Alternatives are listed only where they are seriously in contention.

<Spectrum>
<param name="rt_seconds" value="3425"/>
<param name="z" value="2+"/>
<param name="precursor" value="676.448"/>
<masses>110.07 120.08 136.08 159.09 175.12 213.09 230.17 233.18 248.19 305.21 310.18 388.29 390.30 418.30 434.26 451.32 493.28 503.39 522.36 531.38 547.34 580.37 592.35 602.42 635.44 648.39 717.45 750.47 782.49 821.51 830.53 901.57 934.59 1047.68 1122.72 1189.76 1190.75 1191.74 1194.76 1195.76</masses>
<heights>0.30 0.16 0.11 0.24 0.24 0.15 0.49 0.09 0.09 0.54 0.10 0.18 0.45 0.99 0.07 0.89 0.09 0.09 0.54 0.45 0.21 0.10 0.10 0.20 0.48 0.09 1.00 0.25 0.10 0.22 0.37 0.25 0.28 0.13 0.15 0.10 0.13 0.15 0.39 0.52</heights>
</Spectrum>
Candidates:
1. [TMTpro]-LLADLAK[TMTpro] (0.99)
PTMs: a TMTpro tag on the N-terminus and a TMTpro tag on K7; Theoretical neutral mass: 1350.8732 Da; From protein: NmrA-like family domain-containing protein 1 (Nmral1, Q8K2T1); Residues: 106-112; Precursor neutral mass: 1350.881 Da; Residues whose order the peaks leave open: none
Matched peaks: 717.45 -> b4; 418.30 -> b1; 451.32 -> y1; 305.21 -> intact tag; 522.36 -> y2; 635.44 -> y3; 390.30 -> a1; 531.38 -> b2; 830.53 -> b5; 934.59 -> y6; 901.57 -> b6; 750.47 -> y4; 821.51 -> y5; 602.42 -> b3; 503.39 -> a2

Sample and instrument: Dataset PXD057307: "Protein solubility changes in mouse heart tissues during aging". Organism of origin: Mus musculus. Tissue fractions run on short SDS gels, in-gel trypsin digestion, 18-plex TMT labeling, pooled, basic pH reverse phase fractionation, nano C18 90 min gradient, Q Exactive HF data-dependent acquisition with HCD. Sample details: material: heart tissue; fraction: 31. Protein cleavage by trypsin. Run on Q Exactive HF, fragmented with HCD.